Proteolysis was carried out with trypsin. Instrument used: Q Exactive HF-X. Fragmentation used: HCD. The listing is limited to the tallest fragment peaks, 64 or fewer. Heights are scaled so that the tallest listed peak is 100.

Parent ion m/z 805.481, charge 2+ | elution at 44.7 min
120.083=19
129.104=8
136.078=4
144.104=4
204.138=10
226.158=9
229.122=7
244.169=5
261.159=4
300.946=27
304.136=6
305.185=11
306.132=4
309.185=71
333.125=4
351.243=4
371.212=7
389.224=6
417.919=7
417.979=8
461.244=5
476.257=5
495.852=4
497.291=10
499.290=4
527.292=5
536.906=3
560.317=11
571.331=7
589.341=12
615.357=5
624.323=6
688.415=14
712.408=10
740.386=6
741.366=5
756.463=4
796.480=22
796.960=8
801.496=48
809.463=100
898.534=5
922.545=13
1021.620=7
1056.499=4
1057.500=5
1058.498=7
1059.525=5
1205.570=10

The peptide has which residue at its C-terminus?
Lysine, written K.

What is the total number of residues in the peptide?
The peptide is 15 residues long.

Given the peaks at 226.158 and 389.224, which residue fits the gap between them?
The separation is 163.066, consistent with tyrosine (Y) at residue mass 163.063.

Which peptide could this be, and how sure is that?
KPYSIVIPPPNVTGK (very strong)

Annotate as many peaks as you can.
129.104 [y1-H2O] | 136.078 [Imm-Y] | 204.138 [y2] | 226.158 [b2] | 305.185 [y3] | 371.212 [b3-H2O] | 389.224 [b3] | 461.244 [int PYSI] | 476.257 [b4] | 560.317 [int PYSIV] | 571.331 [b5-H2O] | 589.341 [b5] | 615.357 [y6] | 688.415 [b6] | 712.408 [y7] | 796.480 [precursor-H2O++] | 796.960 [precursor-NH3++] | 801.496 [b7] | 809.463 [y8] | 922.545 [y9] | 1021.620 [y10]

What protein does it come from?
Valine--tRNA ligase (valS, A0AAW8RCY7, Carnobacterium divergens), residues 39 to 53.

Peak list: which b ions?
b2, b3, b4, b5, b6 and b7.

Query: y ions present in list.
y2, y3, y6, y7, y8, y9 and y10.

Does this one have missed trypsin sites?
The peptide contains none.